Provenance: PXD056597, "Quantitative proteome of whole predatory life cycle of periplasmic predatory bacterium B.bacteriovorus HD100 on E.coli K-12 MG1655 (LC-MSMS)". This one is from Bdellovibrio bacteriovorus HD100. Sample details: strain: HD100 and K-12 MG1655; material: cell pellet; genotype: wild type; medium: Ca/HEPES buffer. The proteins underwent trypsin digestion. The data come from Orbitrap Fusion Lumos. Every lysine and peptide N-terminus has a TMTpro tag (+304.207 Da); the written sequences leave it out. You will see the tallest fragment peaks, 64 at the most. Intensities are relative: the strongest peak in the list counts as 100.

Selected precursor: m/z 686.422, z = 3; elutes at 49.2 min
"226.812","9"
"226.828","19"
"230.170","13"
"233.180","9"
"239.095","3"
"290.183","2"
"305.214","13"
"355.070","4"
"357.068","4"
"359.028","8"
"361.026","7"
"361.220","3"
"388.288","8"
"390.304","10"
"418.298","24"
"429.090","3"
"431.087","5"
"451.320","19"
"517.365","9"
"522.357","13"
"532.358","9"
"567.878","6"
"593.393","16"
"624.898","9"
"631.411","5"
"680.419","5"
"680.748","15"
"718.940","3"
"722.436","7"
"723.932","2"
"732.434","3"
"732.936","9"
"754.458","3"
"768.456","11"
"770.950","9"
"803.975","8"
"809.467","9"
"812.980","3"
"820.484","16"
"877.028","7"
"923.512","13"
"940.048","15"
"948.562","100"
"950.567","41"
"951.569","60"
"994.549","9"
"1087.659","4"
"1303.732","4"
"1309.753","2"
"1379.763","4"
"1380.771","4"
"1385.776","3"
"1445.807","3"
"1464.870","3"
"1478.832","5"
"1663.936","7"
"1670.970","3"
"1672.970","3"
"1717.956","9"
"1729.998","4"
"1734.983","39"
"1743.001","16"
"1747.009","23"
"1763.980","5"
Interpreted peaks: 451.32 [y1+], 522.36 [y2+], 593.39 [y3+], 722.44 [y4+], 809.47 [y5+], 923.51 [y6+], 994.55 [y7+], 770.95 [y9++], 820.48 [y10++], 418.30 [b1+], 517.37 [b2+], 631.41 [b3+], 532.36 [b4++], 567.88 [b5++], 624.90 [b6++], 1464.87 [b8+], 732.94 [b8++], 768.46 [b9++], 803.98 [b10++], 723.93 [b8-H2O++], 390.30 [a1+], 680.42 [prec-H2O+++], 680.75 [prec-NH3+++], 732.43 [int(NKAN)], 305.21 [tag ion]
ID: IVNKANSEAAK
ID confidence: 0.99
Modifications: only the fixed ones | Explained intensity: 35% | Precursor neutral mass: 2056.244 Da | Residues the ladder does not order: none